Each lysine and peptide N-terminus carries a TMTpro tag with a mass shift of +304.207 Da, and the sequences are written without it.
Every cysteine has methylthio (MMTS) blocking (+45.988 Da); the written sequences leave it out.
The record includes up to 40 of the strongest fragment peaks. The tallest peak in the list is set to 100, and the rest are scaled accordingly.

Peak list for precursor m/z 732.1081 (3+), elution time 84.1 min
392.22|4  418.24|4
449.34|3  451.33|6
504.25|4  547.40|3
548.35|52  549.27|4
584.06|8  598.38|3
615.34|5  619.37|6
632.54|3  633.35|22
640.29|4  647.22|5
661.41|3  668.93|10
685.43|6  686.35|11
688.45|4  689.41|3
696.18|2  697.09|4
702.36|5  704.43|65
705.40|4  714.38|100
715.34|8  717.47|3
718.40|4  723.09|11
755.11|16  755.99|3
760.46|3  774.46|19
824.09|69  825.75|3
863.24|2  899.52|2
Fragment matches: 449.34 a2; 451.33 y1; 548.35 y2 or b3; 619.37 b4; 688.45 y10++; 760.46 y4; 774.46 b13++; 824.09 b14++ or y13++
Top candidate: ATAATVVLQAM[+15.9949]GLVPK, probability 90%
Mods: oxidation on M11
Molecular formula: C86[13C]14H174N20[15N]4O27S
Backbone bonds with an ion: 5 of 15
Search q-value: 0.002
Taxon: Homo sapiens
Measured neutral mass: 2193.302 Da
Order not shown by the fragments: A1-A4, T5-V6, V7-G12, V14-P15

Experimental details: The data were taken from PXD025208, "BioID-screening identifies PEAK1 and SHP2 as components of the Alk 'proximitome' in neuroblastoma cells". Sample organism: Homo sapiens. Digestion: trypsin. The fragmentation method was CID, and the measurements were made on Orbitrap Fusion Lumos. Fragments were measured at unit resolution, so match them within 0.5 m/z.